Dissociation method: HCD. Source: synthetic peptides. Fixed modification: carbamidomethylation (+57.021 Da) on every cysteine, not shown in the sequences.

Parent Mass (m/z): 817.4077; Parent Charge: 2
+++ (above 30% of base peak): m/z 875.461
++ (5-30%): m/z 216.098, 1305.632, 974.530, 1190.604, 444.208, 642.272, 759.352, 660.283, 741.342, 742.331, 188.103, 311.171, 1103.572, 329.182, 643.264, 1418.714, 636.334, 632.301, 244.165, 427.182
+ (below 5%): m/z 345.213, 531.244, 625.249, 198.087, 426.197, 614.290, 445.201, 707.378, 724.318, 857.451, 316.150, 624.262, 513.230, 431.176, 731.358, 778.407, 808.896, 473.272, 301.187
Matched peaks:
244.165: y2 +PK
345.213: y3 +T
473.272: y4 +Q
636.334: y5 +Y
707.378: y6 +A
778.407: y7 +A
875.461: y8 +P
974.530: y9 +V
1103.572: y10 +E
1190.604: y11 +S
1305.632: y12 +D
1418.714: y13 +L
216.098: b2 +NT
329.182: b3 +L
444.208: b4 +D
531.244: b5 +S
660.283: b6 +E
759.352: b7 +V
857.451: y8-H2O
198.087: b2-H2O
311.171: b3-H2O
426.197: b4-H2O
427.182: b4-NH3
513.230: b5-H2O
642.272: b6-H2O
741.342: b7-H2O
742.331: b7-NH3
188.103: a2
301.187: a3
731.358: a7
808.896: p-NH3^2
316.150: internal LDS
431.176: internal DSEV
632.301: internal PAAYQT
Assignment: NTLDSEVPAAYQTPK (confidence 0.99)
Modifications: none
Theoretical neutral mass: 1632.7995 Da
Precursor error: +0.8 ppm
Order taken from the database: N1-T2, P14-K15